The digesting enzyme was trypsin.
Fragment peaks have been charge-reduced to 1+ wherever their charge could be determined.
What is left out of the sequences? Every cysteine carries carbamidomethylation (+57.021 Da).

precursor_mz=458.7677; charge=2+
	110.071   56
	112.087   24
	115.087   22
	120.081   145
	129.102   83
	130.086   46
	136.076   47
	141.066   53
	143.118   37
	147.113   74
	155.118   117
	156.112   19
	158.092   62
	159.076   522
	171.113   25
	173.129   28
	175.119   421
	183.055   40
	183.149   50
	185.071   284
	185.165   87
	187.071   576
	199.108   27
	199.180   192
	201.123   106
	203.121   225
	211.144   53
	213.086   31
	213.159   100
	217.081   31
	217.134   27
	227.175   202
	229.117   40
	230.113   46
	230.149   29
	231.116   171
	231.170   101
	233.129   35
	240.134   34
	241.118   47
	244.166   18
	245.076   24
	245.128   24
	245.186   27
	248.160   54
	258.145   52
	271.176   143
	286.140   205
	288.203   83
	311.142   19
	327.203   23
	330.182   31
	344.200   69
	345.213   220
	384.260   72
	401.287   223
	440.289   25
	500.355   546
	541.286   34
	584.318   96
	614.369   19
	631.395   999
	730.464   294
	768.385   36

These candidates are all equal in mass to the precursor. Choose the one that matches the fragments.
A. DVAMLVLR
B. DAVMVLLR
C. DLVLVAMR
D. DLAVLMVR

Option B, DAVMVLLR.

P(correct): 0.99
Peaks accounted for: 631.395 y5 | 187.071 b2 | 500.355 y4 | 159.076 a2 | 175.119 y1 | 730.464 y6 | 203.121 int(VM-CO) | 401.287 y3 | 286.140 b3 | 227.175 int(LL) | 199.180 int(LL-CO) | 231.116 int(VM) | 271.176 y2-NH3 | 213.159 int(VL) | 185.165 int(VL-CO) | 288.203 y2 | 384.260 y3-NH3 | 344.200 int(MVL) | 158.092 y1-NH3 | 258.145 a3 | 143.118 int(AV-CO) | 330.182 int(VMV) | 171.113 int(AV) | 112.087 imm(R-NH3) | 614.369 y5-NH3